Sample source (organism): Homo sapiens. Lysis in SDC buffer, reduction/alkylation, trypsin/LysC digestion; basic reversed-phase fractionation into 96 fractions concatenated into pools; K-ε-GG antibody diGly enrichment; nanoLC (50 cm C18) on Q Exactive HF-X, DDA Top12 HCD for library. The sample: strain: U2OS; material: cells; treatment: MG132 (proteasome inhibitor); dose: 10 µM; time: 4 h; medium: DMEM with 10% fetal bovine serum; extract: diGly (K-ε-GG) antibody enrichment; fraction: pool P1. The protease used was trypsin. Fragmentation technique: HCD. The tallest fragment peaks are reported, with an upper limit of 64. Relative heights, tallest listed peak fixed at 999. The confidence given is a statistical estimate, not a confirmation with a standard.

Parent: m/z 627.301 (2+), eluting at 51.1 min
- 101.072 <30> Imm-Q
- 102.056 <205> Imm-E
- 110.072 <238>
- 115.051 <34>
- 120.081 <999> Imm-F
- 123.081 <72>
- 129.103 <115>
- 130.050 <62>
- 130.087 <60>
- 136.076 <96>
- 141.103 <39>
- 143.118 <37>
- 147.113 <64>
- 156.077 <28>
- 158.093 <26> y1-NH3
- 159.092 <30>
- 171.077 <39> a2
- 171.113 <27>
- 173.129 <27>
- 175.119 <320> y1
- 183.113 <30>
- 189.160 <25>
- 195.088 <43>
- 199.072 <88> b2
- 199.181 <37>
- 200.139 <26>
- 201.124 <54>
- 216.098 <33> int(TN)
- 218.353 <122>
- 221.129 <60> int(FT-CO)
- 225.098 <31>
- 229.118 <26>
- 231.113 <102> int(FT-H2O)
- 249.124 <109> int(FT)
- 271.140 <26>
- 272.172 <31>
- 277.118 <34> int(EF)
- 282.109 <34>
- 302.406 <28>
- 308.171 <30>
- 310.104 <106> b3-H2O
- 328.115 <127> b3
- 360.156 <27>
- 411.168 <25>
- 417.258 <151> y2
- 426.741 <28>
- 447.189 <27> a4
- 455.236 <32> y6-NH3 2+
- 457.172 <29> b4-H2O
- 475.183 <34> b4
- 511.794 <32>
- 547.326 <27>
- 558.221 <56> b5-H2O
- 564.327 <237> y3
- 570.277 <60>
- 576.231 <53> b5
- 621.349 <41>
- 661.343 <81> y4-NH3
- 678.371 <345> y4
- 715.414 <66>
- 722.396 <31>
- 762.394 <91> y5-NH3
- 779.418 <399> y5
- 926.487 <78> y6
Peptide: [Gln->pyro-Glu]-QSEFTNFK[GG]R
Match probability: 99%
Modifications: cyclisation to pyroglutamate on the N-terminus and a diglycine remnant of ubiquitin on K8
Molecular formula: C55H80N16O18
Matched intensity: 68%
Cleavages seen: 7 of 8
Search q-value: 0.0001